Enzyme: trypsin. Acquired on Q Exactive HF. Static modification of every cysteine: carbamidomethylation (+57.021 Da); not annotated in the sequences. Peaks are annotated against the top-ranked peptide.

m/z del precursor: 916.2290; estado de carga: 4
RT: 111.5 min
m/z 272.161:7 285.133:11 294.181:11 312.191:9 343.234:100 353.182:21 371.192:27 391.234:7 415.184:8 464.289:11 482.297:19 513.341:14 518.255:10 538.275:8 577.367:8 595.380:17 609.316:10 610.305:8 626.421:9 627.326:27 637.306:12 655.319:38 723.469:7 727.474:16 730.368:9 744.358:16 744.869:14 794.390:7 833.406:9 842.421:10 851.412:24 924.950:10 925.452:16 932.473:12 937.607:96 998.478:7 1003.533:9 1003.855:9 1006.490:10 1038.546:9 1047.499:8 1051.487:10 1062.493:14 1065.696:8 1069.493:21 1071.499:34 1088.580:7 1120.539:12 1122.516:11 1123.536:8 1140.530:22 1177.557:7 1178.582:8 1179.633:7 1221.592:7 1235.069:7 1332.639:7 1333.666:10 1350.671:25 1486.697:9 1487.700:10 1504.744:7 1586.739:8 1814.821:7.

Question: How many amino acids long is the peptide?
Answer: 32 residues in total.

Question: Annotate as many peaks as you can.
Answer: y3 +PVK 343.234; y5 +GI 513.341; y6 +I 626.421; y7 +T 727.474; y9 +PI 937.607; y10 +K 1065.696; y18^2+ 1038.546; b3 +EIQ 371.192; b4 +F 518.255; b5 +H 655.319; b9 1069.493; b10 +A 1140.530; b12 +PL 1350.671; b13^2+ +H 744.358; b15^2+ +VD 851.412; b16^2+ +F 924.950; b17^2+ +Y 1006.490; b19^2+ +EV 1120.539; b20^2+ +N 1177.557; b21^2+ +D 1235.069; b3-H2O 353.182; b5-H2O 637.306; b9-H2O 1051.487; b10-H2O 1122.516; b12-H2O 1332.639; b15-H2O^2+ 842.421; b18-NH3^2+ 1062.493; a5 627.326; internal TIG 272.161; internal FH 285.133; internal PIT-H2O 294.181; internal PIT 312.191; internal PTTD 415.184; internal PITIG 482.297; internal PITIGI 595.380; b16^2+ 13C 925.452

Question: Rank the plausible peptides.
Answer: EIQFHPTTDAPLHVDFYEVNDQKPITIGIPVK - very high, 99%

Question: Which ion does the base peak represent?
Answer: m/z 343.234 is y3: the last 3 residues (PVK), charge 1+.

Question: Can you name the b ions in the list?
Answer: b3, b4, b5, b9, b10, b12, b13, b15, b16, b17, b19, b20 and b21.

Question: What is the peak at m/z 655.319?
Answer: The ion observed at m/z 655.319 is b5. It represents the first 5 residues (EIQFH), charge 1+.